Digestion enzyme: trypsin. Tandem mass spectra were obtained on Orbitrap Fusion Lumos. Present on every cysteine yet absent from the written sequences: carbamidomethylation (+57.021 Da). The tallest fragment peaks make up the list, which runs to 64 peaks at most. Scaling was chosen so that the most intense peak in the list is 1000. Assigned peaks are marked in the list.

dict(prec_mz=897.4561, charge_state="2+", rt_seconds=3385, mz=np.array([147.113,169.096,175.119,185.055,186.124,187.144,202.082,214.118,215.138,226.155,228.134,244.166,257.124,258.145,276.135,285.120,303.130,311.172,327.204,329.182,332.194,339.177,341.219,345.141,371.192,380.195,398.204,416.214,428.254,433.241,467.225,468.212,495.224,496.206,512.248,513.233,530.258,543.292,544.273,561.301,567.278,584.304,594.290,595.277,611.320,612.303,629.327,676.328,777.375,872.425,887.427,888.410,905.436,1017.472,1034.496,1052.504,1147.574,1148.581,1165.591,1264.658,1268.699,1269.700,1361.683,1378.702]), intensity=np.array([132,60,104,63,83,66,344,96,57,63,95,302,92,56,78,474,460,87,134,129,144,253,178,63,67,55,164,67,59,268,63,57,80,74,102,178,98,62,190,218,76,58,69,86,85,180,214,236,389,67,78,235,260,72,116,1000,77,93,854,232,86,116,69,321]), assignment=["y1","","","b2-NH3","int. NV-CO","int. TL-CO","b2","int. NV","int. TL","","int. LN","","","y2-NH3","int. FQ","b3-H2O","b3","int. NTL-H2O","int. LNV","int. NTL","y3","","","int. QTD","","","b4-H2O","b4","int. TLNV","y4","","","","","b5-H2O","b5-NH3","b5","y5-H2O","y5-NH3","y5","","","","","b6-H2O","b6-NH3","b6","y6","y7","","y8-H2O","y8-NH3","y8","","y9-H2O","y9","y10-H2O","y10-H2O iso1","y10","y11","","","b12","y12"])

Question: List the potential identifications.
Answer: SNTLNVIFQTDQTGQK - very strong

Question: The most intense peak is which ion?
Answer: The signal at m/z 1052.504 is annotated y9: the last 9 residues (FQTDQTGQK), charge 1+.

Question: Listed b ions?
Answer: b2, b3, b4, b5, b6 and b12.

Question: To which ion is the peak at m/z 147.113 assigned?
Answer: m/z 147.113: y1, the last residue (K), charge 1+.

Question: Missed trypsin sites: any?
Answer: Count: 0.